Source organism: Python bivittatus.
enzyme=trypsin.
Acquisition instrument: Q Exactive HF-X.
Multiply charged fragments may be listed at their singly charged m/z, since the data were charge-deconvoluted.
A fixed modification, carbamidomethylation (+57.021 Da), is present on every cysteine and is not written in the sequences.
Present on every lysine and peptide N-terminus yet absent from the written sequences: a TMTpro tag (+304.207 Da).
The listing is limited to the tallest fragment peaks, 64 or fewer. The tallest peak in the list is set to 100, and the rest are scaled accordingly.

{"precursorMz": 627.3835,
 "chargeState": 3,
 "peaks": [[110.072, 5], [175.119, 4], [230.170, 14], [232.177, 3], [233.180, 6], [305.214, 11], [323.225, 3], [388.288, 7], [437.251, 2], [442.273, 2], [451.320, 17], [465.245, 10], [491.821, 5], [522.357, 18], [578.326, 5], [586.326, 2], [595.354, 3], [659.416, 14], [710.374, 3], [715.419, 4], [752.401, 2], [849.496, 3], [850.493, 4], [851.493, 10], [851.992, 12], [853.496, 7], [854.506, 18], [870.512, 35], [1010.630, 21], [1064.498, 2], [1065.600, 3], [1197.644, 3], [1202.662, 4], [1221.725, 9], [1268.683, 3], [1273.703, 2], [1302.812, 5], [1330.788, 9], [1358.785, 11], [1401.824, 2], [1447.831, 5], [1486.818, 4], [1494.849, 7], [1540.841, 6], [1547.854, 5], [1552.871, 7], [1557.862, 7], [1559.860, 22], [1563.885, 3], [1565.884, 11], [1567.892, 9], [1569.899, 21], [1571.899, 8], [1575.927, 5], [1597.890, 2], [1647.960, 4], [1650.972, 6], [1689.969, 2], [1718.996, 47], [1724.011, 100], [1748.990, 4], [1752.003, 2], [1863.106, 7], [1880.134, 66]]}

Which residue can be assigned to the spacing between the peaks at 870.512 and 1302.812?
The residue matching the gap of 432.300 is lysine (K) with a TMTpro tag, residue mass 432.302.

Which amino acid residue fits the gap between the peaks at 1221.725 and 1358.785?
The two peaks differ by 137.060; this matches histidine (H), residue mass 137.059.

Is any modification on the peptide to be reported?
No, nothing to report.

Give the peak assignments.
imm H 110.072, cleaved tag 305.214, a1 437.251, y1 451.320, b1 465.245, y2 522.357, b2 578.326, y3 659.416, b7(2+) 715.419, y5 870.512, b3 1010.630, b5 1221.725, y6 1302.812, a6 1330.788, b6 1358.785, prec 1880.134

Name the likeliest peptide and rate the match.
CIKPNHAK, near certain, 99%

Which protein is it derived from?
Unconventional myosin-Ic (MYO1C, A0A9F2R652), residues 591 to 598.

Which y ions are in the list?
y1, y2, y3, y5 and y6.

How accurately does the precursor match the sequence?
Theoretical m/z = 627.3834, thus error = +0.2 ppm.